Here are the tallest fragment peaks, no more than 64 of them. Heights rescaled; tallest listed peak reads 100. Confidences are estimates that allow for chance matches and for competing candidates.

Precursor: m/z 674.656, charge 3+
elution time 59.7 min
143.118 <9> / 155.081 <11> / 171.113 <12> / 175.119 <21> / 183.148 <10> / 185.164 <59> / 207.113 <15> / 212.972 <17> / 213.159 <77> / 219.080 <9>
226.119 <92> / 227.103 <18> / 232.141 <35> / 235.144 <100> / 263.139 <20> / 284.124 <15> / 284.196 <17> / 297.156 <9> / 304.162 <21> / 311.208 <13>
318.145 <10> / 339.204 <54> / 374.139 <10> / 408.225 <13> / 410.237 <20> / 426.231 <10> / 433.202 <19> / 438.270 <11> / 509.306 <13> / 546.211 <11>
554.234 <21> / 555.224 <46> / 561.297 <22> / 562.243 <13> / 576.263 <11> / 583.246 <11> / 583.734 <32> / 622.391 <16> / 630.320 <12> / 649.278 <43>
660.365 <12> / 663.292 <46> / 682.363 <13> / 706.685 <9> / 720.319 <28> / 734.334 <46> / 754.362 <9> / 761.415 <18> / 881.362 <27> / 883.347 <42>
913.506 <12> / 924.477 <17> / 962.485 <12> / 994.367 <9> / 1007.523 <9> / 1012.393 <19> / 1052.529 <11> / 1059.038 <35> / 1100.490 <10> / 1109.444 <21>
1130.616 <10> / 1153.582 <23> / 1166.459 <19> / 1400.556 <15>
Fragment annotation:
175.119: y1 +R
304.162: y2 +E
433.202: y3 +E
562.243: y4 +E
649.278: y5 +S
720.319: y6 +A
883.347: y7 +M(+31.99)
1012.393: y8 +E
1109.444: y9 +P
555.224: y9++
1166.459: y10 +G
583.734: y10++
1400.556: y12 +SF
213.159: b2 +VL
284.196: b3 +A
509.306: b5 +PQ
622.391: b6 +I
913.506: b9 +SFG
994.367: y8-H2O
546.211: y9-H2O++
185.164: a2
284.124: int(GPE)
297.156: int(APQ)
339.204: int(PQI)
410.237: int(LAPQ)
426.231: int(PQIS)
630.320: int(PQISFG)
Possible identities:
1. VLAPQISFGPEM(+31.99)ASEEER	probable, 90%
Share of listed intensity explained: 46%; Bonds covered: 14 of 17; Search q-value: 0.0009; Taxon: Bos taurus; Neutral mass: 2020.946 Da

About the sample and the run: The sample was sourced from Bos taurus. The sample: strain: German Holstein; material: kidney cortex and medulla; medium: total mixed ration, 15% crude protein. The protein sample was treated with trypsin for digestion. Analysis was carried out on Q Exactive HF.